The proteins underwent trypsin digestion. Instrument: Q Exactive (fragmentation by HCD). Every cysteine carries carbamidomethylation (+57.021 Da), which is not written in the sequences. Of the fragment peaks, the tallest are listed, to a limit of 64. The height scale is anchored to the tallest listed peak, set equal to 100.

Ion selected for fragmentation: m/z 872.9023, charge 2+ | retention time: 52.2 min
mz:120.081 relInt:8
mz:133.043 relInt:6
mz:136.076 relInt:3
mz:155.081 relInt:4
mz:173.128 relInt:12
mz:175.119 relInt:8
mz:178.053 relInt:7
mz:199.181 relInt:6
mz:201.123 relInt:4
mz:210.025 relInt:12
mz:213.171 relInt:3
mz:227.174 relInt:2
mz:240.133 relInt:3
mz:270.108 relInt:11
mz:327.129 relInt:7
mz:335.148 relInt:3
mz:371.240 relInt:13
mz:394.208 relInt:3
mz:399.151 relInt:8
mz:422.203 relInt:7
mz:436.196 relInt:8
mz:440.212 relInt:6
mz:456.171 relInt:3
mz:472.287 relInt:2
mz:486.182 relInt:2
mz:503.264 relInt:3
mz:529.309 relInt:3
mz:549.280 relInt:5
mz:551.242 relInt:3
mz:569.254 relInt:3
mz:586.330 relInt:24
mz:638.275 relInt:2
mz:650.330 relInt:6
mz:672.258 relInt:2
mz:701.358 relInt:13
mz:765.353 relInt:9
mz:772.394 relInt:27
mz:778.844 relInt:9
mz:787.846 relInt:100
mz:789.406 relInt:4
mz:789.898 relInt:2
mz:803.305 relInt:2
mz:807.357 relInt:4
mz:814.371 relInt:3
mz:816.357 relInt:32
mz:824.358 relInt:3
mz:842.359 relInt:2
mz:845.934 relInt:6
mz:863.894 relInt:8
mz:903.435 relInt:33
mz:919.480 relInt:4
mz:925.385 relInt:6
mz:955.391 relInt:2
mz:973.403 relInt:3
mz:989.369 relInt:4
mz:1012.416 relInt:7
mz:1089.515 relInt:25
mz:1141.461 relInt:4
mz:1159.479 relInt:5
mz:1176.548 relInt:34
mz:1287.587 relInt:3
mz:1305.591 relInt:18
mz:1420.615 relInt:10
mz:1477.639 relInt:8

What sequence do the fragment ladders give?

The neutral mass calculated from the precursor m/z 872.9023 and charge 2+ is 1743.790 Da.

y series (read from the C-terminus; start 19.018, water plus a proton):
y1 175.119: +156.101 = R
y3 371.240: +196.121 = possibly P + V
y4 472.287: +101.047 = T
y5 529.309: +57.022 = G
y6 586.330: +57.021 = G
y7 701.358: +115.028 = D
y8 772.394: +71.036 = A
y9 903.435: +131.041 = M
y10 1089.515: +186.080 = W
y11 1176.548: +87.033 = S
y12 1305.591: +129.043 = E
y13 1420.615: +115.024 = D
y14 1477.639: +57.024 = G
The gap from the last y ion to the whole peptide (MH+) is 267.16, which corresponds to an open gap

b ions read from the N-terminal end; the starting point is a proton (1.007):
b(n) 440.212: +439.205 = an open gap
b(n) 569.254: +129.042 = E
b(n) 842.359: +273.105 = possibly C(+57.02) + L/I, or S + W
b(n) 973.403: +131.044 = M
b(n) 1159.479: +186.076 = possibly W, or A + D, or E + G

The steps fix <gap 267.16>GDESWMADGGT<gap 196.121>R, where a mass stands for residues that they leave open.

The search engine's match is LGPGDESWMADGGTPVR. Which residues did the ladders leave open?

Gap 267.16 -> LGP (267.158)
Gap 196.121 -> PV (196.121)
Peptide mass: 1743.789 Da (calculated).

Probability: 0.99
Labelled peaks: 787.846 [y15++], 1176.548 [y11], 903.435 [y9], 816.357 [y16++], 772.394 [y8], 1089.515 [y10], 586.330 [y6], 1305.591 [y12], 371.240 [y3], 701.358 [y7], 270.108 [int(PGD)], 1420.615 [y13], 778.844 [y15-H2O++], 1477.639 [y14], 175.119 [y1], 863.894 [precursor-H2O++], 399.151 [int(PGDE)], 327.129 [int(GPGD)], 422.203 [b5-H2O], 440.212 [b5], 1159.479 [b11], 807.357 [y16-H2O++], 1141.461 [b11-H2O], 155.081 [int(GP)], 814.371 [a8], 551.242 [b6-H2O], 973.403 [b9], 569.254 [b6], 529.309 [y5], 824.358 [b8-H2O], 1287.587 [y12-H2O], 842.359 [b8], 638.275 [b7-H2O], 486.182 [int(PGDES)], 472.287 [y4], 672.258 [int(PGDESW)], 955.391 [b9-H2O]